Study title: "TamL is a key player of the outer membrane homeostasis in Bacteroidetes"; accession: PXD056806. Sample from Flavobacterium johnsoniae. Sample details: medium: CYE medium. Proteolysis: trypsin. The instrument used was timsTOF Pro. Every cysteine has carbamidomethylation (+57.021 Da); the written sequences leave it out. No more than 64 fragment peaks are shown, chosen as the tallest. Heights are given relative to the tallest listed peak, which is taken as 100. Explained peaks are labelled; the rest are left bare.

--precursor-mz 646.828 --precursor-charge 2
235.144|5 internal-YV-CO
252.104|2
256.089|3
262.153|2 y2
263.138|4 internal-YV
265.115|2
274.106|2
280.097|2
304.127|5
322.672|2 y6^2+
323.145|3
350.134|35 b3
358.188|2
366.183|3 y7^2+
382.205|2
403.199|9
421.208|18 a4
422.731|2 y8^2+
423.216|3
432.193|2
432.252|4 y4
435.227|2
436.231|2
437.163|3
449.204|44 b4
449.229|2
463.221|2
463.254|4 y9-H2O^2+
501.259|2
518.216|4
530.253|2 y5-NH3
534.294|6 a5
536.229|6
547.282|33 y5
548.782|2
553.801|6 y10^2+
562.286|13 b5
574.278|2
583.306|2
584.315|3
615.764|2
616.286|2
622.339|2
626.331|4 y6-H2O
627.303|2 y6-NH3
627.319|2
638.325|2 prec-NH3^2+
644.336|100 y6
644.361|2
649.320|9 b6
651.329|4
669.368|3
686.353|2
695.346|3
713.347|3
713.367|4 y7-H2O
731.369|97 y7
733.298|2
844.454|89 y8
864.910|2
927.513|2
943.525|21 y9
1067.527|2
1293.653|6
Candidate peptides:
#1 ADYVISPN(+0.98)GISR (good, 95%)
Modified residues: deamidation on N8; Chemical formula: C56H89N15O20; Calculated monoisotopic mass: 1291.6408 Da; Cleavages seen: 8 of 11; Protein match: Starch-binding associating with outer membrane (SAMN05444388_11738, A0A1M5VFK1)